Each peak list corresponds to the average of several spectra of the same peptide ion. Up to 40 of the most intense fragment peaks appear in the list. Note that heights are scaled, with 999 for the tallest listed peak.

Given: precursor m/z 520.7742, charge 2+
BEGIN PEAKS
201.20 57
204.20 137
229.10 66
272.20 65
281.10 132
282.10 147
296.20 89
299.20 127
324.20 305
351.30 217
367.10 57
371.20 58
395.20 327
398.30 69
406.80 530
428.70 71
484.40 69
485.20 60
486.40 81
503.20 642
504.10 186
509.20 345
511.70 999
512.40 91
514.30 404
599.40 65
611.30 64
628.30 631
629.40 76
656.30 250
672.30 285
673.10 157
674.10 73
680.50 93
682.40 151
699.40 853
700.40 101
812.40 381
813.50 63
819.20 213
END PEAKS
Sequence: EVIANYFGK [confident]
Molecular formula: C49H73N11O14; Intensity explained: 61%; Backbone bonds with an ion: 6 of 8; Taxon: Schizosaccharomyces pombe
Fragment ions:
- y2, 204.20
- y3, 351.30
- y4, 514.30
- y5, 628.30
- y6, 699.40
- y7, 812.40
- y7++, 406.80
- b2, 229.10
- y5-NH3, 611.30
- y6-NH3, 682.40
- b3-H2O, 324.20
- b6-H2O, 672.30
- a2, 201.20
- p-H2O++, 511.70
- y5 13C, 629.40
- y6 13C, 700.40
- y7 13C, 813.50

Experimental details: The sample under study is from Schizosaccharomyces pombe. The experiment used CID for fragmentation. MS2 resolution: low (0.5 m/z tolerance).